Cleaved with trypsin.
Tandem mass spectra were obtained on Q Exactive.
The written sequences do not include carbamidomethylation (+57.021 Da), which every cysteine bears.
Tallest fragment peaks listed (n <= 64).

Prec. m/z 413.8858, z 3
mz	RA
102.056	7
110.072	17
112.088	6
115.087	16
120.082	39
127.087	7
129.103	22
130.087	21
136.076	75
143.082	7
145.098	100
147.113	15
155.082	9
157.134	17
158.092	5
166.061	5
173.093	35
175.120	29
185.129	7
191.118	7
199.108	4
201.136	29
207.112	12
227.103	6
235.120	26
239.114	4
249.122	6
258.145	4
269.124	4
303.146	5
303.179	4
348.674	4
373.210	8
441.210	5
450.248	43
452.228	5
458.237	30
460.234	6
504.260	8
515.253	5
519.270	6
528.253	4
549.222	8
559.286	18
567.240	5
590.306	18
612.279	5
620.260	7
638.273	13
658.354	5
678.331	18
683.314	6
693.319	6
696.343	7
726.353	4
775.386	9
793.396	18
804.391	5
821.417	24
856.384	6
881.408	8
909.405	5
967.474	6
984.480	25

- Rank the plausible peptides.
  LAAYYREPEK
Estimated confidence: near certain, 99%
Runners-up: none

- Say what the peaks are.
  immonium E (102.056) | immonium R-NH3 (112.088) | y(1)-H2O (129.103) | y(1)-NH3 (130.087) | immonium Y (136.076) | y(1) (147.113) | a(2) (157.134) | b(2) (185.129) | y(2)-H2O (258.145) | y(3) (373.210) | internal YYRE (612.279) | y(5) (658.354) | y(6)-NH3 (804.391) | y(6) (821.417) | y(7) (984.480)
Probable co-eluting peptide: TAFEPHTPGER (3+, m/z 414.54): b(2) (173.093) | y(1) (175.120) | y(4) (458.237) | y(5) (559.286) | b(6) (683.314) | y(6) (696.343) | y(7) (793.396)